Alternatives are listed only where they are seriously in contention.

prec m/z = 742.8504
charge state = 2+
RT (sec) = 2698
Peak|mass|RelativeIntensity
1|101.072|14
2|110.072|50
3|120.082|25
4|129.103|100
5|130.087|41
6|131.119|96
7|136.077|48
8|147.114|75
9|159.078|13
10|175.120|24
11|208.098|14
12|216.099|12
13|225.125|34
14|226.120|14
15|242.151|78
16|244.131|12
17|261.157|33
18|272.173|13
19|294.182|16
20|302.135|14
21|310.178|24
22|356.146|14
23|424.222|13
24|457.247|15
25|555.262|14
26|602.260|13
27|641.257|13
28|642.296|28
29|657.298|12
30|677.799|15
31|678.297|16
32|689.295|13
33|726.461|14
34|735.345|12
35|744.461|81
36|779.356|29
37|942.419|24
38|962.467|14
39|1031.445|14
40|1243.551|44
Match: LQSDVYHSMYNK [near certain, 99%]
Calculated mass: 1483.6766 Da
Mass error: +6.5 ppm
Intensity explained: 61%
Cleavages seen: 8 of 11
From protein: Mitochondrial thiamine pyrophosphate carrier 1 (RIM2, Q59TD1)
Location: 106-117
Peak labels: {"147.114": "y1", "261.157": "y2", "424.222": "y3", "555.262": "y4", "642.296": "y5", "779.356": "y6", "942.419": "y7", "1243.551": "y10", "242.151": "b2", "129.103": "y1-H2O", "130.087": "y1-NH3", "244.131": "y2-NH3", "677.799": "y11-NH3++", "225.125": "b2-NH3", "216.099": "int QS", "302.135": "int SDV", "101.072": "immonium Q", "110.072": "immonium H", "136.077": "immonium Y", "678.297": "y11-NH3++ isotope"}

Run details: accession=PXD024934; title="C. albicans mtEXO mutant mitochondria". The sample was obtained from Candida albicans. Sample details: material: isolated mitochondria; extract: FASP trypsin digest. Enzyme used for proteolysis: trypsin. Instrument used: LTQ Orbitrap Elite. Fragmentation used: HCD.